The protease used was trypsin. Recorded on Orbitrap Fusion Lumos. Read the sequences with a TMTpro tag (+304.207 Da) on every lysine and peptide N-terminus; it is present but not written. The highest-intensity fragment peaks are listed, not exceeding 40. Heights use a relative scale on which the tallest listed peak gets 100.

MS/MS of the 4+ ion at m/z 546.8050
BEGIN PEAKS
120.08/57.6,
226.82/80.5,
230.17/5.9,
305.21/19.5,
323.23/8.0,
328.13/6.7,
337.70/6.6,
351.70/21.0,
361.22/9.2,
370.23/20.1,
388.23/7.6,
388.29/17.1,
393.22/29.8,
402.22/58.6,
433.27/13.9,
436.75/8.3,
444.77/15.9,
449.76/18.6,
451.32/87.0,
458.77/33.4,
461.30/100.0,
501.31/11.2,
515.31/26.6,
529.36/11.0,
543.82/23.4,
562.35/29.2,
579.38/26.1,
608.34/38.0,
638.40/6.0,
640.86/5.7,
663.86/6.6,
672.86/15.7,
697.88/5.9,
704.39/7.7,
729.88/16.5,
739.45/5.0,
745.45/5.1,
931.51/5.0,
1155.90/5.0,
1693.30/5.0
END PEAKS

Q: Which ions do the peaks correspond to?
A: 120.08 is Imm-F, 305.21 is cleaved tag, 351.70 is b3²⁺, 393.22 is b4-H2O²⁺, 402.22 is b4²⁺, 449.76 is b5-H2O²⁺, 451.32 is y1, 458.77 is b5²⁺, 515.31 is b6²⁺, 543.82 is b7²⁺, 562.35 is y2-NH3, 579.38 is y2, 608.34 is b8²⁺, 638.40 is b3-CH4SO, 663.86 is b9-H2O²⁺, 672.86 is b9²⁺, 729.88 is b10²⁺

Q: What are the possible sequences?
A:
1. M[Oxidation]IHTLLGEENFQK, confident, 99%